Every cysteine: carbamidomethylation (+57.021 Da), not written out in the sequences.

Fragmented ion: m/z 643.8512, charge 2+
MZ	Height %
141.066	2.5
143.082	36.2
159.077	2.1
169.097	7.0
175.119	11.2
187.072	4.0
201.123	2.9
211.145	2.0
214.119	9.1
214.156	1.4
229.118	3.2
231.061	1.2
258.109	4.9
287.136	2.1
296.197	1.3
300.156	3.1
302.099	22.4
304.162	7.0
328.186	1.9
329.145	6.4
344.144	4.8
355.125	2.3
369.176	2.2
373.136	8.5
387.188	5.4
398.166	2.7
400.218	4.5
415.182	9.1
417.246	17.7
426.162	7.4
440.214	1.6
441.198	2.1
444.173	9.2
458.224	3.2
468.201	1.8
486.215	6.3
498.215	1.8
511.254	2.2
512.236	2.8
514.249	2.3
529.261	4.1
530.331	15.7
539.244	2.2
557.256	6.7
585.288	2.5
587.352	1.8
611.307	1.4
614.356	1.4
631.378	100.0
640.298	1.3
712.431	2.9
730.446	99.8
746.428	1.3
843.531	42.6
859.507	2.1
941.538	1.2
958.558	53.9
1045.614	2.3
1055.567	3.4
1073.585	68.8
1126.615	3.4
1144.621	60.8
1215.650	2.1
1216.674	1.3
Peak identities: y1 +R = 175.119, y2 +E = 304.162, y3 +L = 417.246, y4 +I = 530.331, y5 +T = 631.378, y6 +V = 730.446, y7 +L = 843.531, y8 +D = 958.558, y9 +D = 1073.585, y10 +A = 1144.621, y11 +A = 1215.650, b2 +AA = 143.082, b3 +A = 214.119, b4 +D = 329.145, b5 +D = 444.173, b6 +L = 557.256, y2-NH3 = 287.136, y3-NH3 = 400.218, y5-NH3 = 614.356, y6-H2O = 712.431, y8-NH3 = 941.538, y9-H2O = 1055.567, y10-H2O = 1126.615, b5-H2O = 426.162, b6-H2O = 539.244, a6 = 529.261, internal AD-CO = 159.077, internal AD = 187.072, internal VT = 201.123, internal DL = 229.118, internal DD = 231.061, internal AAD = 258.109, internal ADD = 302.099, internal DLV = 328.186, internal DDL = 344.144, internal AADD = 373.136, internal ADDL = 415.182
Interpretation: AAADDLVTILER (very strong)
Molecular formula: C55H95N15O20; Theoretical neutral mass: 1285.6878 Da; Error: +0.1 ppm; Bond coverage: 11 of 11; Protein: Deoxyribonuclease TATDN1 (LOC113502851, A0A7E5WI65); Protein's organism: Trichoplusia ni; Measured neutral mass: 1285.688 Da

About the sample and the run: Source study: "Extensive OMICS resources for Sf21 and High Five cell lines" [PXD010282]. Species in the dataset: Spodoptera frugiperda and Trichoplusia ni. Experimental condition: strain: High Five; material: cells; extract: tryptic peptides, high pH reversed-phase prefractionated; method: MaxQuant Andromeda peak list, HCD FTMS. Digestion of the proteins employed trypsin. Where isotope peaks gave a fragment's charge, it was converted to its singly charged m/z.